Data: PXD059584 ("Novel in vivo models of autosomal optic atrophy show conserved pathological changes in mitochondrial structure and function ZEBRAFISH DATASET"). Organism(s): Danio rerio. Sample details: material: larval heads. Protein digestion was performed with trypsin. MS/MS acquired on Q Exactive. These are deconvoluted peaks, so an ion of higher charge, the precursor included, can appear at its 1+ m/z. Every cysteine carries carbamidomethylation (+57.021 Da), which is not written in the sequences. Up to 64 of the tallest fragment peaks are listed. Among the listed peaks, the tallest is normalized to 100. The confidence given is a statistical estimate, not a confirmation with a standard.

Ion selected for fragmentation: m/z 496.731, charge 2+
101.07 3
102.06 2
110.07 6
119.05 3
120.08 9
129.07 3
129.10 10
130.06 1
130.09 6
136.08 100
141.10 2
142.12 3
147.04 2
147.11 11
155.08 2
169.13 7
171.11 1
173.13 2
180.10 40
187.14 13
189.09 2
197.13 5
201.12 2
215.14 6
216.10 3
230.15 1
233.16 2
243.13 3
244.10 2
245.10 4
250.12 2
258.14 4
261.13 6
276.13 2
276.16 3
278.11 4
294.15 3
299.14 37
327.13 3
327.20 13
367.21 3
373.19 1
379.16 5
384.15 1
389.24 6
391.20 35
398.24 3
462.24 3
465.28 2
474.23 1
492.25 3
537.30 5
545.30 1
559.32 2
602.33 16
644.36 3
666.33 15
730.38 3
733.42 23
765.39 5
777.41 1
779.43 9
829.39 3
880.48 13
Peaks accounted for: 147.11 y1 +K; 294.15 y2 +M(ox); 391.20 y3 +P; 462.24 y4 +A; 666.33 y6 +GF; 829.39 y7 +Y; 327.13 b2 +YY; 384.15 b3 +G; 129.10 y1-H2O; 130.09 y1-NH3; 230.15 y2-CH4SO; 327.20 y3-CH4SO; 398.24 y4-CH4SO; 602.33 y6-CH4SO; 765.39 y7-CH4SO; 299.14 a2; 245.10 internal PM(ox); 373.19 internal GFAP; 120.08 immonium F; 136.08 immonium Y
Top candidate: YYGFAPM(ox)K
Assignment confidence: very high
Other possibilities: none in contention
Molecular formula: C48H65N9O12S; Monoisotopic mass: 991.4473 Da; Share of listed intensity explained: 56%; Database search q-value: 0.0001; From protein: lysozyme (wu:fj19g03, A0A8M9QGP2); Protein positions: 281-288; Stretches of unproven order: none